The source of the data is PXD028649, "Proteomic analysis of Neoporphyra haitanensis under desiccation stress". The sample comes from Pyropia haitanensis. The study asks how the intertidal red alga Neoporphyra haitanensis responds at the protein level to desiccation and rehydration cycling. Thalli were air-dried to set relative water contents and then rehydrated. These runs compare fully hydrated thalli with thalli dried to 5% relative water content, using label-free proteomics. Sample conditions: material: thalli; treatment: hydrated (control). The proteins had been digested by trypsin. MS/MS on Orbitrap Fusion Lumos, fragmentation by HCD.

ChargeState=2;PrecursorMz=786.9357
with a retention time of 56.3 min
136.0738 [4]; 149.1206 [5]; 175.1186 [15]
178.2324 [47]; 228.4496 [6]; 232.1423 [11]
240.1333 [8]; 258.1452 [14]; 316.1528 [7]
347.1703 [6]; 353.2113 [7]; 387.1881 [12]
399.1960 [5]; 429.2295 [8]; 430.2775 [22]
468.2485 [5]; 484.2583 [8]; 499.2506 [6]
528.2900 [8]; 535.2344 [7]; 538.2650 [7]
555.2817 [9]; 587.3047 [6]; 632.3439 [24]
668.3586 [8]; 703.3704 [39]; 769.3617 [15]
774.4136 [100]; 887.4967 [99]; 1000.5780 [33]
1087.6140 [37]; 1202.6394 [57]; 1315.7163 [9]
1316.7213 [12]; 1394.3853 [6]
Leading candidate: VGTLDSLIAASDALAR (confident, 99%)
Modifications: none | Precursor error: +3.2 ppm | Source protein: Uncharacterized protein (I4F81_004474, A0ACC3BW26) | Protein positions: 57-72 | Neutral mass: 1571.857 Da | Residues the ladder does not order: V1-T3, S11-D12, A13-A15
Assigned peaks:
136.0738 [4] = unassigned; 149.1206 [5] = unassigned; 175.1186 [15] = y1
178.2324 [47] = unassigned; 228.4496 [6] = unassigned; 232.1423 [11] = unassigned
240.1333 [8] = b3-H2O; 258.1452 [14] = b3; 316.1528 [7] = internal-LDS
347.1703 [6] = unassigned; 353.2113 [7] = unassigned; 387.1881 [12] = internal-GTLD
399.1960 [5] = unassigned; 429.2295 [8] = unassigned; 430.2775 [22] = y4
468.2485 [5] = b5-H2O; 484.2583 [8] = unassigned; 499.2506 [6] = unassigned
528.2900 [8] = unassigned; 535.2344 [7] = unassigned; 538.2650 [7] = unassigned
555.2817 [9] = b6-H2O; 587.3047 [6] = unassigned; 632.3439 [24] = y6
668.3586 [8] = b7-H2O; 703.3704 [39] = y7; 769.3617 [15] = unassigned
774.4136 [100] = y8; 887.4967 [99] = y9; 1000.5780 [33] = y10
1087.6140 [37] = y11; 1202.6394 [57] = y12; 1315.7163 [9] = y13
1316.7213 [12] = y13 iso1; 1394.3853 [6] = unassigned